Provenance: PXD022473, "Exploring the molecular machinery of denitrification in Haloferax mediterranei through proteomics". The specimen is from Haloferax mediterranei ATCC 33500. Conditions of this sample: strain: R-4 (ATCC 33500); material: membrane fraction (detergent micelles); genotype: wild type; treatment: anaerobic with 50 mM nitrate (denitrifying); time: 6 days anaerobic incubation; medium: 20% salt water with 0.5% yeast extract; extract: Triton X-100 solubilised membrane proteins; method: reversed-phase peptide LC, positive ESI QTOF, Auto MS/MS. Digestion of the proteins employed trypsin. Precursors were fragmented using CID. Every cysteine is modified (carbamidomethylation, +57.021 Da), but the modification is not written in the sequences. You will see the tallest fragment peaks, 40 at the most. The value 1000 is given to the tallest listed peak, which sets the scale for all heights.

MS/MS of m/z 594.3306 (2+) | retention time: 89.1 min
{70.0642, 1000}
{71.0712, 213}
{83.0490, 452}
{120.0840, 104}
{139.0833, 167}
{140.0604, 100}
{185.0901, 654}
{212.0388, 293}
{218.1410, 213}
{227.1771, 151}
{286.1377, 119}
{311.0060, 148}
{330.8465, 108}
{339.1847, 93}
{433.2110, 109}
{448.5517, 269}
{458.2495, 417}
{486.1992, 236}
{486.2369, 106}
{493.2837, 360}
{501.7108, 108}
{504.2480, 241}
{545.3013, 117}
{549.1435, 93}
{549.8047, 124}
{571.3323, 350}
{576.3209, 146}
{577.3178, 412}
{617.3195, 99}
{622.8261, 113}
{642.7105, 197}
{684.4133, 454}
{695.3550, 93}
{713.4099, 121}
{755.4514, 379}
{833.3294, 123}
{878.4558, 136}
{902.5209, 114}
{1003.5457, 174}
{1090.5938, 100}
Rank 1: PSTFAILPWR
Reliability: 99%
Molecular formula: C58H86N14O13 | Calculated mass: 1186.6499 Da | Mass error: -2.7 ppm | Matched intensity: 50% | Backbone bonds with an ion: 7 of 9 | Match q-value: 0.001 | Measured neutral mass: 1186.647 Da | Order not fixed by the main ion series: P8-R10
Annotated peaks:
458.2495  y3 +PWR
571.3323  y4 +L
684.4133  y5 +I
755.4514  y6 +A
902.5209  y7 +F
1090.5938  y9 +ST
185.0901  b2 +PS
286.1377  b3 +T
433.2110  b4 +F
504.2480  b5 +A
617.3195  b6 +I
493.2837  y8-H2O 2+
486.2369  b5-H2O
70.0642  immonium P